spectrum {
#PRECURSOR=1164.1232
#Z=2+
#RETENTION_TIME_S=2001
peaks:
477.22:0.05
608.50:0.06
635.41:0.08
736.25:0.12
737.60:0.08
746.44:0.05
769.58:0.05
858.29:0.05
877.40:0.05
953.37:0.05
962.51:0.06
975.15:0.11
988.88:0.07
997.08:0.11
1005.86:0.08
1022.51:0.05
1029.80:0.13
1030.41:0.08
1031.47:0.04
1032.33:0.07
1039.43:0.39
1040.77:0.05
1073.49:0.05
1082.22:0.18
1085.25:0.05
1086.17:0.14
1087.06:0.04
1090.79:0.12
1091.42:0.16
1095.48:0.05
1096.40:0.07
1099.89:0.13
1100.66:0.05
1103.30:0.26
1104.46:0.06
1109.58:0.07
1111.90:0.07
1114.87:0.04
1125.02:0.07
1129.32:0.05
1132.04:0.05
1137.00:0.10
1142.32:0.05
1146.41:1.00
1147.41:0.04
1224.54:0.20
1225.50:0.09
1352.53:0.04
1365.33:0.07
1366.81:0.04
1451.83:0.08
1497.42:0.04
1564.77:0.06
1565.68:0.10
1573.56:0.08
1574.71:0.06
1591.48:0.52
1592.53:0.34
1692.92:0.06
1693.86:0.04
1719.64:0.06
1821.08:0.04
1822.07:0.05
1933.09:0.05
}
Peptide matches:
1. HLKQTKPEFDQVLQGTAASTK (confidence 99%)
PTMs: none | Calculated monoisotopic mass: 2326.2281 Da | Precursor error: +1.6 ppm | Intensity explained: 47% | From protein: Exocyst complex component 7 (EXOC7, Q9UPT5) | Position in protein: 438-458 | Taxon: Homo sapiens | Measured neutral mass: 2326.232 Da | Order not fixed by the main ion series: K3-T5, P7-E8, V12-L13, G15-T16, S19-T20
Identified fragments: y5 (477.22) | b6 (736.25) | y9-H2O (858.29) | b8 (962.51) | y10 or y18++ (975.15) | b18++ (997.08) | y19-H2O++ (1029.80) | y19++ (1039.43) | b20++ (1090.79) | b9-H2O (1091.42) | y20++ (1095.48) | y11 (1103.30) | y11 isotope (1104.46) | b9 (1109.58) | b10 (1224.54) | b10 isotope (1225.50) | b11 (1352.53) | b13 (1564.77) | y15-H2O (1573.56) | y15 (1591.48) | y15 isotope (1592.53) | b14 (1692.92) | b14 isotope (1693.86) | y16 (1719.64)

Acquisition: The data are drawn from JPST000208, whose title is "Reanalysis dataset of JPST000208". The biological material was derived from Homo sapiens. Conditions of this sample: material: cultured cells; health: colorectal cancer; mixed cell lines: SW480 (non-metastatic) and SW620 (metastatic). Digestion enzyme: trypsin. The experiment used LTQ Orbitrap Velos as its mass spectrometer. Fragments were measured at unit resolution, so match them within 0.5 m/z.